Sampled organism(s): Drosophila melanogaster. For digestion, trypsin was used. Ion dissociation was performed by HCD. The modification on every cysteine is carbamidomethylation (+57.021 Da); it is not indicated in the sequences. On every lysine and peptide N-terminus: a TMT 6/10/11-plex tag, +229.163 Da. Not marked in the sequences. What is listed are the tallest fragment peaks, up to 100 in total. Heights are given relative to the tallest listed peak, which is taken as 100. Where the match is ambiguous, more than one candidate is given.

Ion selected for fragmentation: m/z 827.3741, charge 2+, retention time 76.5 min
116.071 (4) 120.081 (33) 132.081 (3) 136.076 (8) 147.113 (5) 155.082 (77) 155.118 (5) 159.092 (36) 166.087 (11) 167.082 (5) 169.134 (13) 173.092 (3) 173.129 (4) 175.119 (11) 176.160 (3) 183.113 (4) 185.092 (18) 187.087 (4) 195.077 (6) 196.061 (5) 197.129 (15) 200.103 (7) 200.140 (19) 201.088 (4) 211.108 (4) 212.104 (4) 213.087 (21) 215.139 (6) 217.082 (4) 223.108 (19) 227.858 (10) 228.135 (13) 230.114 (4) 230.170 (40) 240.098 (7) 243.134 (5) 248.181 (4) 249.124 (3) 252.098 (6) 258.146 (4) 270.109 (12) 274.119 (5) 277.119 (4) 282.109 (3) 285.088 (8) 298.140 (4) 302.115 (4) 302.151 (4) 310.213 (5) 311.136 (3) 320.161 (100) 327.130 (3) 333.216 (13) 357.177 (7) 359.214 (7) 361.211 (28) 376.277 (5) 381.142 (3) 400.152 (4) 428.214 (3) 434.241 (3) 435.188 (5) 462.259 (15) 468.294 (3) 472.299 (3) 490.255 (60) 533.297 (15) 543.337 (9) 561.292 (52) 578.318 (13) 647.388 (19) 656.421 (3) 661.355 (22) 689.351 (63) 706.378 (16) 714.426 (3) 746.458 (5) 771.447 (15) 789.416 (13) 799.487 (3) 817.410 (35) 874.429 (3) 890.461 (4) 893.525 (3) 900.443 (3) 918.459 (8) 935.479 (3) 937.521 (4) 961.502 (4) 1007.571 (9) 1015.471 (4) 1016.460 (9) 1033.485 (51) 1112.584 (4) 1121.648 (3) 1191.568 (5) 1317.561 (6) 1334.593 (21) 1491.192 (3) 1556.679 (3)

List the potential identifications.
1. MEAQQTDWDPGF - 99%

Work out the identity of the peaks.
- y1, 166.087
- y2, 223.108
- y3, 320.161
- y4, 435.188
- b1, 361.211
- b2, 490.255
- b3, 561.292
- b4, 689.351
- b5, 817.410
- b6, 918.459
- b7, 1033.485
- b9, 1334.593
- y3-18, 302.151
- b6-18, 900.443
- b7-18, 1015.471
- b7-17, 1016.460
- b9-17, 1317.561
- a1, 333.216
- a2, 462.259
- a3, 533.297
- a4, 661.355
- a5, 789.416
- a6, 890.461
- int(PG), 155.082
- int(EA-28), 173.092
- int(DP-28), 185.092
- int(AQ), 200.103
- int(EA), 201.088
- int(QT-18), 212.104
- int(DP), 213.087
- int(TD), 217.082
- int(QT), 230.114
- int(DPG), 270.109
- int(DW-28), 274.119
- int(DW), 302.115
- imm(F), 120.081
- imm(W), 159.092
- whole tag, 230.170

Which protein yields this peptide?
RE37995p (mIF2, Q8MS23), residues 685 to 696.

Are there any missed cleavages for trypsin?
No missed sites.